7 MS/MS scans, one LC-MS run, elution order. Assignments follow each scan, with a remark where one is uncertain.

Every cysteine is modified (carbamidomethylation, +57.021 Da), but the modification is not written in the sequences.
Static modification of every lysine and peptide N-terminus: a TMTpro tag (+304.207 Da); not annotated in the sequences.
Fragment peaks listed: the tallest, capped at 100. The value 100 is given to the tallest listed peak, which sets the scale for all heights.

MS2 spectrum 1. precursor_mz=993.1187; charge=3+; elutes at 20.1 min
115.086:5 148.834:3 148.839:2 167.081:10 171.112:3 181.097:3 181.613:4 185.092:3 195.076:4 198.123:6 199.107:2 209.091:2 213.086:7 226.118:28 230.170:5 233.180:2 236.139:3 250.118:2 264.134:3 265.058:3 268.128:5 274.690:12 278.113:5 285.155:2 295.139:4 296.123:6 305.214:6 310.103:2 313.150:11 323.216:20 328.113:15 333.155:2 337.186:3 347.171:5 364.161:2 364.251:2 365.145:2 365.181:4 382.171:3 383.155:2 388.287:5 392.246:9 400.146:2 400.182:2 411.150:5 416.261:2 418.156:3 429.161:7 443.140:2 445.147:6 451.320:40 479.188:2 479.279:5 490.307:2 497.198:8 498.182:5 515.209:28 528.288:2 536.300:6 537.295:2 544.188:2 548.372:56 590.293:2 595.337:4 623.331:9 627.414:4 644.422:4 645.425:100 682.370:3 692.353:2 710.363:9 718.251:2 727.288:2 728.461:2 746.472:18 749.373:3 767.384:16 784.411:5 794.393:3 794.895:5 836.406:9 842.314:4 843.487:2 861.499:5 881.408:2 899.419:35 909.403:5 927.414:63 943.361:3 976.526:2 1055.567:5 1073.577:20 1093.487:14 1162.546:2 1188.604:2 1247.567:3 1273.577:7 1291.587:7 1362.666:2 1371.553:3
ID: SSGSSGCPS[Phospho]PTPQSSDPDDTPPK picked at isotope +1, 90%; alternatively SSGSSGCPSPT[Phospho]PQSSDPDDTPPK picked at isotope +1, 5%
Modified residues: phosphorylation on S9; Elemental formula: C107[13C]14H193N28[15N]4O50PS; Share of listed intensity explained: 80%
Annotation for the first candidate:
| m/z | ion |
|---|---|
| 645.425 | y(3) |
| 927.414 | b(7) |
| 548.372 | y(2) |
| 451.320 | y(1) |
| 899.419 | a(7) |
| 226.118 | internal-PQ |
| 515.209 | internal-PQSSD |
| 1073.577 | y(7) |
| 323.216 | y(3)++ |
| 746.472 | y(4) |
| 767.384 | b(6) |
| 328.113 | internal-DPD |
| 1093.487 | b(9)-H3PO4 |
| 274.690 | y(2)++ |
| 313.150 | internal-PQS |
| 392.246 | b(1) |
| 710.363 | b(5) |
| 836.406 | y(13)-NH3++ |
| 623.331 | b(4) |
| 213.086 | internal-DP |
| 429.161 | internal-PDDT |
| 1291.587 | b(11)-H3PO4 |
| 305.214 | whole tag |
| 536.300 | b(3) |
| 198.123 | internal-PQ-CO |
| 909.403 | b(7)-H2O |
| 1055.567 | y(7)-H2O |
| 794.895 | y(12)++ isotope |
| 479.279 | b(2) |
| 861.499 | y(5) |
| 295.139 | internal-PQS-H2O |
| 595.337 | a(4) |
| 627.414 | y(3)-H2O |
| 749.373 | b(6)-H2O |
| 1371.553 | b(11)-H2O |
| 185.092 | internal-DP-CO |
| 181.097 | internal-PT-H2O |
| 418.156 | internal-QSSD |
| 794.393 | y(12)++ |
| 265.058 | internal-PS[Phospho] |
| 682.370 | a(5) |
| 171.112 | internal-PT-CO |
| 692.353 | b(5)-H2O |
| 1188.604 | y(8) |
| 976.526 | y(6) |
| 843.487 | y(5)-H2O |
| 400.182 | internal-PQSS |
| 1362.666 | y(10) |
| 537.295 | y(7)++ |
| 199.107 | internal-PT |
| 443.140 | internal-DPDD |
| 728.461 | y(4)-H2O |
| 364.251 | a(1) |
| 528.288 | y(7)-H2O++ |

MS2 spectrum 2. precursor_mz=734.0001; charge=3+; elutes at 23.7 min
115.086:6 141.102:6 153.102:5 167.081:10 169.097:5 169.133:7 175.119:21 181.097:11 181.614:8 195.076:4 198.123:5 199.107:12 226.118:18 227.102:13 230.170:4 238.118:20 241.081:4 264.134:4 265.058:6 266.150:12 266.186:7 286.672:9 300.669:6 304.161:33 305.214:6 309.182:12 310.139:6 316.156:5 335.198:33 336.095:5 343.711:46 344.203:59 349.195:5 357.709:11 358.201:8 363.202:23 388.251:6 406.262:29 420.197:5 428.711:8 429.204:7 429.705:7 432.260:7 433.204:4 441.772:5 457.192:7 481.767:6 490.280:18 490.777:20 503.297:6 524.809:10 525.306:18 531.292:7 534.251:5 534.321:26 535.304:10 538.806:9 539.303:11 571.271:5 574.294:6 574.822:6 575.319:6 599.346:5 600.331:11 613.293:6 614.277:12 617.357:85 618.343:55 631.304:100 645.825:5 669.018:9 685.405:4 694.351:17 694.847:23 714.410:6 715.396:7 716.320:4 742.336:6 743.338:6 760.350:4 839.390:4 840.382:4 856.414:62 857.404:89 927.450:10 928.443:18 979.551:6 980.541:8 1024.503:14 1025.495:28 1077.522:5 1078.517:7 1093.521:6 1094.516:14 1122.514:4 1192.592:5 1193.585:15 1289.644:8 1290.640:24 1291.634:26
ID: TQT[Phospho]PPVS[Phospho]PAPQPTEER picked at isotope +1, 90%
Modified residues: phosphorylation on T3 and phosphorylation on S7; Elemental formula: C82[13C]7H146N22[15N]2O36P2; Share of listed intensity explained: 41%
Annotation:
| m/z | ion |
|---|---|
| 631.304 | y(5) |
| 617.357 | b(3)-H3PO4 |
| 856.414 | y(7) |
| 304.161 | y(2) |
| 406.262 | b(1) |
| 534.321 | b(2) |
| 1291.634 | y(12)-H3PO4 2nd isotope |
| 1290.640 | y(12)-H3PO4 isotope |
| 175.119 | y(1) |
| 1193.585 | y(11)-H3PO4 isotope |
| 1024.503 | y(9) |
| 1094.516 | y(10)-H3PO4 isotope |
| 614.277 | y(5)-NH3 |
| 266.150 | internal-PAP |
| 927.450 | y(8) |
| 428.711 | y(7)++ |
| 1289.644 | y(12)-H3PO4 |
| 1078.517 | b(7)-H3PO4 isotope |
| 457.192 | internal-PTEE |
| 714.410 | b(4)-H3PO4 |
| 613.293 | y(5)-H2O |
| 743.338 | y(6)-NH3 isotope |
| 742.336 | y(6)-NH3 |
| 305.214 | whole tag |
| 1093.521 | y(10)-H3PO4 |
| 534.251 | y(4) |
| 1077.522 | b(7)-H3PO4 |
| 316.156 | y(5)++ |
| 1192.592 | y(11)-H3PO4 |
| 336.095 | internal-S[Phospho]PA |
| 420.197 | y(7)-NH3++ |
| 433.204 | y(3) |
| 839.390 | y(7)-NH3 |

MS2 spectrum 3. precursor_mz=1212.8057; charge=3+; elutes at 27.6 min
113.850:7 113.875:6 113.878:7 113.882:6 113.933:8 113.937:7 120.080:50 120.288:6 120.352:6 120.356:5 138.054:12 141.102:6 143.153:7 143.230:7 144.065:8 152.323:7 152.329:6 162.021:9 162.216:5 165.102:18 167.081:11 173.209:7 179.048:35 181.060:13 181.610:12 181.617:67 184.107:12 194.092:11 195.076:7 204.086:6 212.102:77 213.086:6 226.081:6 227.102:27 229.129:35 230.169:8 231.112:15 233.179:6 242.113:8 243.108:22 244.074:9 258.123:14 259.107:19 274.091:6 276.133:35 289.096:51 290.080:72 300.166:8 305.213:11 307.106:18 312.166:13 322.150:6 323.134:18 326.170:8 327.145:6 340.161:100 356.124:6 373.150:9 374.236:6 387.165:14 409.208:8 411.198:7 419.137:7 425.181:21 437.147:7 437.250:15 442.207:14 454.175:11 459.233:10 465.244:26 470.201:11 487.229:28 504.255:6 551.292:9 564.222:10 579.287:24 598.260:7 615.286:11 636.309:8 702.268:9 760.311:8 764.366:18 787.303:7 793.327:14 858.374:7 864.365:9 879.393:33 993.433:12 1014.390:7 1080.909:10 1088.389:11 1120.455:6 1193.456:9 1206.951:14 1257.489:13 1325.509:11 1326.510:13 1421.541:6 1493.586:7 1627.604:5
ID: CNGQDNCGDGEDERDCPEVTCAPNQFQC, 90%
Modified residues: only the fixed ones; Elemental formula: C134[13C]7H215N43[15N]2O58S5; Share of listed intensity explained: 43%; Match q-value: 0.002
Annotation:
| m/z | ion |
|---|---|
| 340.161 | internal-PNQ |
| 290.080 | y(2)-NH3 |
| 289.096 | y(2)-H2O |
| 120.080 | Imm-F |
| 179.048 | y(1) |
| 879.393 | b(5) |
| 487.229 | internal-PNQF |
| 465.244 | b(1) |
| 579.287 | b(2) |
| 307.106 | y(2) |
| 764.366 | b(4) |
| 437.250 | a(1) |
| 793.327 | y(6) |
| 1206.951 | b(18)++ |
| 1326.510 | b(9) isotope |
| 993.433 | b(6) |
| 615.286 | internal-PNQFQ |
| 454.175 | y(3) |
| 1325.509 | b(9) |
| 305.213 | whole tag |
| 564.222 | y(4)-H2O |
| 1193.456 | b(8)-NH3 |
| 551.292 | a(2) |
| 864.365 | y(7) |
| 326.170 | internal-PEV |
| 636.309 | b(3) |
| 411.198 | internal-APNQ |
| 437.147 | y(3)-NH3 |

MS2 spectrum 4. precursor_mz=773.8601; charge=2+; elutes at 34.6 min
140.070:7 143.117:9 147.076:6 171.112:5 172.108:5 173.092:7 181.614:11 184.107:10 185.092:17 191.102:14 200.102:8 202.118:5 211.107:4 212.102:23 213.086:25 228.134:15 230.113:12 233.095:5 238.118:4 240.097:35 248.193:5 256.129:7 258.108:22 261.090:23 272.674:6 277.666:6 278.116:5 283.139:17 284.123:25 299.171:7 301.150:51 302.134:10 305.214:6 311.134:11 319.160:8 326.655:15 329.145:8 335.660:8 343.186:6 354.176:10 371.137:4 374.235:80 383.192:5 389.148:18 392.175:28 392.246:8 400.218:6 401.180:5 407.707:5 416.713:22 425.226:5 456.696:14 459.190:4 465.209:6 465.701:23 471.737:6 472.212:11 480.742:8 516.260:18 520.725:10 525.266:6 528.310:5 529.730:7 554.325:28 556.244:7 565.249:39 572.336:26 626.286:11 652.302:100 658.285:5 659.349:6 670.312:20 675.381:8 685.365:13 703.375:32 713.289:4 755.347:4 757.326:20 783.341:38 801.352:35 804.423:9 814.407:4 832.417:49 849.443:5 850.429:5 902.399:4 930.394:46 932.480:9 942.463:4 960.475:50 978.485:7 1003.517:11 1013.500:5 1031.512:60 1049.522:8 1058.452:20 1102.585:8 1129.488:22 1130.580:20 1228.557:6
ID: S[Phospho]PTMEQAVQTA, 99%
Modified residues: phosphorylation on S1; Elemental formula: C55[13C]7H105N14[15N]2O25PS; Share of listed intensity explained: 56%; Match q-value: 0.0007
Annotation:
| m/z | ion |
|---|---|
| 652.302 | b(3)-H2O |
| 1031.512 | b(7)-H3PO4 |
| 301.150 | y(3)-H2O |
| 960.475 | b(6)-H3PO4 |
| 832.417 | b(5)-H3PO4 |
| 930.394 | b(5) |
| 783.341 | b(4)-H2O |
| 240.097 | internal-EQ-H2O |
| 801.352 | b(4) |
| 703.375 | b(4)-H3PO4 |
| 572.336 | b(3)-H3PO4 |
| 212.102 | internal-QT-H2O |
| 261.090 | internal-ME |
| 1129.488 | b(7) |
| 258.108 | internal-EQ |
| 1058.452 | b(6) |
| 670.312 | b(3) |
| 1130.580 | b(8)-H3PO4 |
| 389.148 | internal-MEQ |
| 228.134 | internal-VQ |
| 191.102 | y(2) |
| 230.113 | internal-QT |
| 472.212 | b(1) |
| 311.134 | internal-EQA-H2O |
| 302.134 | y(3)-NH3 |
| 143.117 | internal-AV-CO |
| 200.102 | internal-QA |
| 329.145 | internal-EQA |
| 319.160 | y(3) |
| 173.092 | y(2)-H2O |
| 299.171 | internal-QAV |
| 1228.557 | b(8) |
| 400.218 | y(4)-H2O |
| 305.214 | whole tag |
| 171.112 | internal-AV |
| 658.285 | internal-PTMEQA |
| 233.095 | internal-TM |
| 202.118 | internal-QT-CO |
| 172.108 | internal-QA-CO |
| 371.137 | internal-MEQ-H2O |
| 902.399 | a(5) |
| 459.190 | internal-PTME |

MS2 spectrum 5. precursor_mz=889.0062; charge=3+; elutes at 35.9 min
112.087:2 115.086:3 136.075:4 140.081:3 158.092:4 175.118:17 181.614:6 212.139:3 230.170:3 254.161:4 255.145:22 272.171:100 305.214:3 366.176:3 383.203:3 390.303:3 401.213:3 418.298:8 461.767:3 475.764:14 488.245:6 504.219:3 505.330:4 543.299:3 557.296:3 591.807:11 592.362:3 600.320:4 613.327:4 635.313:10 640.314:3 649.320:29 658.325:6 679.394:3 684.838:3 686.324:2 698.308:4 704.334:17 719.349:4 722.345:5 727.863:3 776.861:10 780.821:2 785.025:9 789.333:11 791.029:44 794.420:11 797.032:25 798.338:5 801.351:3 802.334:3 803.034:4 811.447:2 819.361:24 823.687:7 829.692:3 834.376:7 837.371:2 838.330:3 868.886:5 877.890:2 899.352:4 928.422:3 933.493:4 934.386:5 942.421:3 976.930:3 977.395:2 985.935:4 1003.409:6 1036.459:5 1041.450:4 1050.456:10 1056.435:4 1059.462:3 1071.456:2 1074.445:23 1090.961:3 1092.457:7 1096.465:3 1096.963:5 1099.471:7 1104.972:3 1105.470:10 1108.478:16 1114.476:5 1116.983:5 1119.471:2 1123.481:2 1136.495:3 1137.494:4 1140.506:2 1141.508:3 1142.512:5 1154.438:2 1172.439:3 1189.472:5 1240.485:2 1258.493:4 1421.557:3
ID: none found

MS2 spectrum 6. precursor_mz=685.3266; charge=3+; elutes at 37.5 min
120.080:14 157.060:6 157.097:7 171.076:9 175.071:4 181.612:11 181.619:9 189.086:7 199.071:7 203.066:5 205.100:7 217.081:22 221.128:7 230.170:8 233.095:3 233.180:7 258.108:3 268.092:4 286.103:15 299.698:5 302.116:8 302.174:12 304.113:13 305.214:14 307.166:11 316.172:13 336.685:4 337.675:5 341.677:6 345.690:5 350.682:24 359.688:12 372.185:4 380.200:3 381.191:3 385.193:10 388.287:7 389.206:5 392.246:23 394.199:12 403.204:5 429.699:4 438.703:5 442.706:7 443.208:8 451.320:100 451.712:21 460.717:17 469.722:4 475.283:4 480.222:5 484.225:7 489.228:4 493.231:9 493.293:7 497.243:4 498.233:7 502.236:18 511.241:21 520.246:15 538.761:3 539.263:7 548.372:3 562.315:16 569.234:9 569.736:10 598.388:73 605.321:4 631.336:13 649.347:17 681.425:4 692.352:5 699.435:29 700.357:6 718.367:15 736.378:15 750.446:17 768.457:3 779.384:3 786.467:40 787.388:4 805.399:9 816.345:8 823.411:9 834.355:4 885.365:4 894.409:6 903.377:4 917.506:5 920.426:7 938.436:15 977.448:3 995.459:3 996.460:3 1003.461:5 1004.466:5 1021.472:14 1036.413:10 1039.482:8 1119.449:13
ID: STS[Phospho]SSSDTMSTFK, 75%; alternatively STSS[Phospho]SSDTMSTFK, 20%
Annotation for the first candidate:
| m/z | ion |
|---|---|
| 451.320 | y(1) |
| 598.388 | y(2) |
| 786.467 | y(4) |
| 699.435 | y(3) |
| 392.246 | b(1) |
| 217.081 | internal-DT |
| 649.347 | b(4)-H3PO4 |
| 562.315 | b(3)-H3PO4 |
| 736.378 | b(5)-H3PO4 |
| 938.436 | b(7)-H3PO4 |
| 286.103 | internal-SDT-H2O |
| 120.080 | Imm-F |
| 305.214 | whole tag |
| 304.113 | internal-SDT |
| 1119.449 | b(8)-H2O |
| 1036.413 | b(7) |
| 823.411 | b(6)-H3PO4 |
| 171.076 | internal-ST-H2O |
| 1039.482 | b(8)-H3PO4 |
| 816.345 | b(5)-H2O |
| 199.071 | internal-DT-H2O |
| 205.100 | internal-TM-CO |
| 189.086 | internal-ST |
| 493.293 | b(2) |
| 157.060 | internal-SS-H2O |
| 299.698 | y(2)++ |
| 917.506 | y(5) |
| 203.066 | internal-SD |
| 475.283 | b(2)-H2O |
| 681.425 | y(3)-H2O |
| 903.377 | b(6)-H2O |
| 175.071 | internal-SS |
| 834.355 | b(5) |
| 233.095 | internal-TM |
| 768.457 | y(4)-H2O |

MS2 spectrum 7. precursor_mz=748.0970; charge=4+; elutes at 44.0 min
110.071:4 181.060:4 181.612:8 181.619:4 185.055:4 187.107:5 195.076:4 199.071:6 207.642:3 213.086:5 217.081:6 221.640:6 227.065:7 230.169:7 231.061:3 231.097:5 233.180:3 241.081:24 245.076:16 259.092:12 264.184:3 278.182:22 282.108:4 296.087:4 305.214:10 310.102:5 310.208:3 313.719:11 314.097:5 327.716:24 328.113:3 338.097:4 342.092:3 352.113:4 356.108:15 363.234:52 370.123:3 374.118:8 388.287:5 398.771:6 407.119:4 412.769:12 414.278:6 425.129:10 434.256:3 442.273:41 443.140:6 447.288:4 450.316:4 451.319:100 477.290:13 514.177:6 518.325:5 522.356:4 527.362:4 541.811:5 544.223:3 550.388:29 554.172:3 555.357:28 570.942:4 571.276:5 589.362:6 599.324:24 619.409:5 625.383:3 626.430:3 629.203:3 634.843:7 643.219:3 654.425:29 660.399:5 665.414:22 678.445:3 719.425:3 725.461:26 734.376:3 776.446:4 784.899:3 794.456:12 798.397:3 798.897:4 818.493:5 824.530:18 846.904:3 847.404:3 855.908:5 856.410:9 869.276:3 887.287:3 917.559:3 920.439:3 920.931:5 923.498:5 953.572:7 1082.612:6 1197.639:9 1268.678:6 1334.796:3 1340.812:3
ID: HLVAVEEDAES[Phospho]EDEEEEDVK, 99%
Modified residues: phosphorylation on S11; Elemental formula: C110[13C]14H196N25[15N]4O53P; Share of listed intensity explained: 73%; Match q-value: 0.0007
Annotation:
| m/z | ion |
|---|---|
| 451.319 | y(1) |
| 363.234 | b(4)++ |
| 442.273 | b(1) |
| 550.388 | y(2) |
| 654.425 | b(3) |
| 555.357 | b(2) |
| 725.461 | b(4) |
| 241.081 | internal-EE-H2O |
| 599.324 | b(8)++ |
| 327.716 | b(3)++ |
| 665.414 | y(3) |
| 278.182 | b(2)++ |
| 824.530 | b(5) |
| 245.076 | internal-ED |
| 356.108 | internal-EED-H2O |
| 477.290 | b(6)++ |
| 259.092 | internal-EE |
| 412.769 | b(5)++ |
| 794.456 | y(4) |
| 305.214 | whole tag |
| 1197.639 | b(8) |
| 856.410 | b(13)-H3PO4++ isotope |
| 374.118 | internal-EED |
| 953.572 | b(6) |
| 227.065 | internal-ED-H2O |
| 634.843 | b(9)++ |
| 221.640 | b(1)++ |
| 217.081 | internal-ED-CO |
| 1082.612 | b(7) |
| 1268.678 | b(9) |
| 414.278 | a(1) |
| 855.908 | b(13)-H3PO4++ |
| 923.498 | y(5) |
| 541.811 | b(7)++ |
| 231.097 | internal-EE-CO |
| 798.897 | b(12)-H3PO4++ isotope |
| 776.446 | y(4)-H2O |
| 110.071 | Imm-H |
| 527.362 | a(2) |
| 798.397 | b(12)-H3PO4++ |
| 626.430 | a(3) |
| 920.439 | b(14)-H3PO4++ |

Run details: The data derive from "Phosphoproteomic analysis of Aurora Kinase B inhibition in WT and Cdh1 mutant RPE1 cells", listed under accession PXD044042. The sample originates from Homo sapiens. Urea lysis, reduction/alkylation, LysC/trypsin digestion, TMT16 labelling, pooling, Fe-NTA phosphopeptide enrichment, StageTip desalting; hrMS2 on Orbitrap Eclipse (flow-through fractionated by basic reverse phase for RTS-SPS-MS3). Conditions of this sample: strain: RPE1; material: cells; tmt mix: wild type and Cdh1 mutant, barasertib and untreated. The peptides come from proteins digested with trypsin. Instrument and fragmentation method: Orbitrap Eclipse, HCD.